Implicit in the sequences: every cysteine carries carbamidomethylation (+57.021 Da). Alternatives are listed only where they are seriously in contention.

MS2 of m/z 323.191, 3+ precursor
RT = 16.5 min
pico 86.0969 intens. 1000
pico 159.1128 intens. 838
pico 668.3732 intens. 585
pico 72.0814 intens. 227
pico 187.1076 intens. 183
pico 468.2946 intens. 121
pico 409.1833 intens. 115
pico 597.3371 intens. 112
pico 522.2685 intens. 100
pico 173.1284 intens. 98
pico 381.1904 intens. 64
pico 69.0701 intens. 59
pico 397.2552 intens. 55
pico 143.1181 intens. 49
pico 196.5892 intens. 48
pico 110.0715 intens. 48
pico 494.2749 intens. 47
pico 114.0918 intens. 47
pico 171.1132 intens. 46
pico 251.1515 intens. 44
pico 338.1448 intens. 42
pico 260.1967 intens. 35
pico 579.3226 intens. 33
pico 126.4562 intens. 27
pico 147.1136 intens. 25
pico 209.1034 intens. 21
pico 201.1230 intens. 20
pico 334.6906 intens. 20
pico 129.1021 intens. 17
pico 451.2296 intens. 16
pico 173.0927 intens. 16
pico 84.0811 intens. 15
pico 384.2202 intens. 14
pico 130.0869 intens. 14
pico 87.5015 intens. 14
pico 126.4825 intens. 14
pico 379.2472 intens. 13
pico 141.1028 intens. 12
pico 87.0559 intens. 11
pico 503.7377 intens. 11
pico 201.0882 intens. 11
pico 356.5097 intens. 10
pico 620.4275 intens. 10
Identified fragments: y1 +K (147.1136), y2 +L (260.1967), y3 +H (397.2552), y4 +A (468.2946), y5 +E (597.3371), y6 +A (668.3732), y6^2 (334.6906), y7^2 +V (384.2202), b2 +IS (201.1230), y1-H2O (129.1021), y1-NH3 (130.0869), y3-H2O (379.2472), y5-H2O (579.3226), a2 (173.1284), int VA-CO (143.1181), int SV-CO (159.1128), int VA (171.1132), int AE-CO (173.0927), int SV (187.1076), int AE (201.0882), int AH (209.1034), int HL (251.1515), int EAH (338.1448), int AEAH (409.1833), int EAHL (451.2296), imm(V) (72.0814), imm(K-NH3) (84.0811), imm(L/I) (86.0969), imm(H) (110.0715)
Interpretation: ISVAEAHLK
Confidence: secure, 99%
Chemical formula: C43H74N12O13; Calculated mass: 966.5498 Da; Cleavages seen: 7 of 8; Protein match: Uncharacterized protein (SMACR_02671, A0A8S9A356); Residues: 137-145; Observed mass: 966.551 Da; Termini: one end was not made by the enzyme

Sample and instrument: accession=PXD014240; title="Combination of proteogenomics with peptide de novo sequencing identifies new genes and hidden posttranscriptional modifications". The biological material was derived from Sordaria macrospora. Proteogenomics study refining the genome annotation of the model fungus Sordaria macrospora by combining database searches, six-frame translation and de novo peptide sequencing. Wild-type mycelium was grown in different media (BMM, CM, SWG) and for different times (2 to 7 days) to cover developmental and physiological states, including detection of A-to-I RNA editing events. Sample conditions: strain: R19027 (wild type); genotype: wild type; genome: PRJNA391581; material: mycelium; time: 7 days; medium: BMM liquid medium; method: trypsin digestion, pH 8. The peptides come from proteins digested with trypsin.